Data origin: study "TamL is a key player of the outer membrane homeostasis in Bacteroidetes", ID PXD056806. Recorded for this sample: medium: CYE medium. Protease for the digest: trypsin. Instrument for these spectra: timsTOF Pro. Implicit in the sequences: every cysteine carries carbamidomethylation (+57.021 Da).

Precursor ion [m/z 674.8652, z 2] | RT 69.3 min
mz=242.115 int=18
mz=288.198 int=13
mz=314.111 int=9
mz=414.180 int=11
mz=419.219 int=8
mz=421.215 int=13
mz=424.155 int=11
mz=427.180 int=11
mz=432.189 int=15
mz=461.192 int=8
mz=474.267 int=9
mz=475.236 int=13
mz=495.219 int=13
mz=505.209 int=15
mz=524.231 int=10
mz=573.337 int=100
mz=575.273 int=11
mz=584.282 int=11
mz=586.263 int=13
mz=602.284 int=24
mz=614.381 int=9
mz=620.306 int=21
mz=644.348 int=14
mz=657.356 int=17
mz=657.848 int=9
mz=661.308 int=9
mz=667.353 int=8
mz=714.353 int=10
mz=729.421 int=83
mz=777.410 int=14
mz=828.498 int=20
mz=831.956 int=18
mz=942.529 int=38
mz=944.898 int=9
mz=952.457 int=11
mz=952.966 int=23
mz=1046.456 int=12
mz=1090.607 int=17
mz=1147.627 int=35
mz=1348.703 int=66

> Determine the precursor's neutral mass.
From (m/z − 1.00728) × 2 we get 1347.716 Da.

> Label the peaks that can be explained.
288.20  y2 +LR
474.27  y4 +AD
573.34  y5 +V
729.42  y7 +GV
828.50  y8 +V
942.53  y9 +N
620.31  b6
242.12  b3-H2O
602.28  b6-H2O

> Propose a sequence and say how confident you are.
1. TTGFNVGVVADLR (99%)

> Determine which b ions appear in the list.
b6.

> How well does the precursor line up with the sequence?
We calculate m/z 674.8646, so the error is +0.9 ppm.

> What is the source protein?
PorT protein (BKM63_08325, A0A1J7BW26), residues 72 to 84 (other genes whose proteins hold it: 1).